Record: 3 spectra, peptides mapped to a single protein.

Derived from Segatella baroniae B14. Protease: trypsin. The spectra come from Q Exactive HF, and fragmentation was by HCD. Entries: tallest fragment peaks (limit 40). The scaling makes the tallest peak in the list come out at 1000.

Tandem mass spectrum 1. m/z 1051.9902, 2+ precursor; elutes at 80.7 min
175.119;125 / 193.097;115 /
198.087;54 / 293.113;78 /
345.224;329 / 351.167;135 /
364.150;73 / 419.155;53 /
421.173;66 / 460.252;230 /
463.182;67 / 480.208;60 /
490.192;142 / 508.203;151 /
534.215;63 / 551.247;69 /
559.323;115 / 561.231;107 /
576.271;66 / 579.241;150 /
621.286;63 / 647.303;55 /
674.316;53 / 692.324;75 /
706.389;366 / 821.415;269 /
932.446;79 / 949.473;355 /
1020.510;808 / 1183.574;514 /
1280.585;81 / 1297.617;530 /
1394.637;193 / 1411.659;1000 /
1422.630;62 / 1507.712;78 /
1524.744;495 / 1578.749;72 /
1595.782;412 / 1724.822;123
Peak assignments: {"1411.659": "y12", "1020.510": "y9", "1297.617": "y11", "1183.574": "y10", "1524.744": "y13", "1595.782": "y14", "706.389": "y6", "949.473": "y8", "345.224": "y3", "821.415": "y7", "460.252": "y4", "1394.637": "y12-NH3", "508.203": "b5", "579.241": "b6", "490.192": "b5-H2O", "175.119": "y1", "1724.822": "y15", "559.323": "y5", "561.231": "b6-H2O", "1280.585": "y11-NH3", "932.446": "y8-NH3", "1507.712": "y13-NH3", "293.113": "internal YE", "692.324": "b7", "364.150": "internal YEA", "1578.749": "y14-NH3", "551.247": "a6", "421.173": "internal GYEA", "480.208": "a5", "198.087": "b3-H2O", "674.316": "b7-H2O"}
Best match: ASGYEALNNYAQDFVDAVR
Certainty: firm

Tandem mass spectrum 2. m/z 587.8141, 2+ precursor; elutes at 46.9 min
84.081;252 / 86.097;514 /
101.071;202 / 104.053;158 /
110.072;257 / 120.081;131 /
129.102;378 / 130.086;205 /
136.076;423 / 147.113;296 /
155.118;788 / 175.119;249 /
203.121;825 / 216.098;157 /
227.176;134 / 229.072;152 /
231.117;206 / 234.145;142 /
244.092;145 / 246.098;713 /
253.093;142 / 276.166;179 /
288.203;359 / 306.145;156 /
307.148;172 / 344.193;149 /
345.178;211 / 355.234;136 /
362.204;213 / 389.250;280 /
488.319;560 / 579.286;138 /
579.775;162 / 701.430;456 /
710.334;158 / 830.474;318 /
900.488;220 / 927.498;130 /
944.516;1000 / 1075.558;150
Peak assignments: {"944.516": "y8", "203.121": "a2", "488.319": "y4", "86.097": "immonium L/I", "701.430": "y6", "830.474": "y7", "389.250": "y3", "175.119": "y1", "231.117": "b2", "276.166": "y2", "104.053": "immonium M", "216.098": "internal NE-CO", "1075.558": "y9", "244.092": "internal NE", "927.498": "y8-NH3"}
Best match: VMNENVVITR
Certainty: firm

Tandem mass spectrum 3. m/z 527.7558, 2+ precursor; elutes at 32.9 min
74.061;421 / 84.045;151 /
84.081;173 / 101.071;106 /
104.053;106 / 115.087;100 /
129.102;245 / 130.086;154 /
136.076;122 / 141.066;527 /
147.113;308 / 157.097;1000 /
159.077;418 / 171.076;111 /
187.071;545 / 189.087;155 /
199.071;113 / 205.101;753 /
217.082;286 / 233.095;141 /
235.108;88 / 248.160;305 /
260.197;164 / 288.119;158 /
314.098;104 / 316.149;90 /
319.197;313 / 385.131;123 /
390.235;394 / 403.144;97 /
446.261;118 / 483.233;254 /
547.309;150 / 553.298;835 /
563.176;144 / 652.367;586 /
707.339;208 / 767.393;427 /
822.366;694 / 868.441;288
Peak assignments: {"553.298": "y5", "652.367": "y6", "187.071": "b2", "767.393": "y7", "74.061": "immonium T", "159.077": "a2", "390.235": "y4", "319.197": "y3", "147.113": "y1", "248.160": "y2", "868.441": "y8", "217.082": "internal DT", "483.233": "y9-H2O^2", "129.102": "y1-H2O", "84.081": "immonium K-NH3", "288.119": "b3", "189.087": "internal DT-CO", "130.086": "y1-NH3", "385.131": "b4-H2O", "136.076": "immonium Y", "199.071": "internal DT-H2O", "403.144": "b4", "316.149": "internal TDV", "235.108": "internal YA"}
Best match: ADTDVYAATK
Certainty: firm

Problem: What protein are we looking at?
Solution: B-1,4-endoglucanase (PBR_0368, D8DY19).

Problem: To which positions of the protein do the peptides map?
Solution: VMNENVVITR (413-422), ADTDVYAATK (548-557), ASGYEALNNYAQDFVDAVR (599-617).

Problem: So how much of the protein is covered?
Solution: The peptides include 39 of the 776 residues of the protein (5%).